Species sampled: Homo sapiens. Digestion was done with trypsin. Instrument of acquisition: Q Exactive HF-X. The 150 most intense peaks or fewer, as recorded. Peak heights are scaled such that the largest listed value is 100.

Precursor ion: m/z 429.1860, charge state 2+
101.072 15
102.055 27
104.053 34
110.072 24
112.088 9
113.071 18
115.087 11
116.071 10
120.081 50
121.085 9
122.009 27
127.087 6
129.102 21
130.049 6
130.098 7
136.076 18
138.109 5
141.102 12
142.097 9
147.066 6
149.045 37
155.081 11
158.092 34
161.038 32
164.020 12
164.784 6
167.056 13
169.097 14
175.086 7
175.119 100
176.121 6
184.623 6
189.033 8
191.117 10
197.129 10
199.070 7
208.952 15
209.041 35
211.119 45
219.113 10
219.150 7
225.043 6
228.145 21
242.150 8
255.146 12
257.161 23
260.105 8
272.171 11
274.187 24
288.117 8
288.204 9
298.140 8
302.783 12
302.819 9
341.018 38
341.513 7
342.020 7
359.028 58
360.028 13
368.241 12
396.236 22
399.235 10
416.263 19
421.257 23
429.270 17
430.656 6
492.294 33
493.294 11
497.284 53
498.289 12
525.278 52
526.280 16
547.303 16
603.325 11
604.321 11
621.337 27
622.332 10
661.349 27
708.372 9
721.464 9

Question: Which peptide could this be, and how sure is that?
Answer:
1) C[Methylthio]SEAFVR - confident

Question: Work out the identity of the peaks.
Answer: [(102.055, "immonium E"), (112.088, "immonium R-NH3"), (120.081, "immonium F"), (121.085, "immonium F iso1"), (122.009, "a1+"), (158.092, "y1-NH3+"), (175.119, "y1+"), (176.121, "y1+ iso1"), (209.041, "a2+"), (257.161, "y2-NH3+"), (274.187, "y2+"), (288.117, "internal-SEA"), (421.257, "y3+"), (492.294, "y4+"), (493.294, "y4+ iso1"), (603.325, "y5-H2O+"), (621.337, "y5+"), (708.372, "y6+")]

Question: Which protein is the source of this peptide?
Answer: Carnitine O-palmitoyltransferase 2, mitochondrial (CPT2, P23786), residues 512 to 518.

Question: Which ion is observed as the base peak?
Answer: m/z 175.119 is due to y1+, that is, the last residue (R), charge 1+.

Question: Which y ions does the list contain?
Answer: y1, y2, y3, y4, y5 and y6.

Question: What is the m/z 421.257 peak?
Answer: m/z 421.257, ion y3+, the last 3 residues (FVR), charge 1+.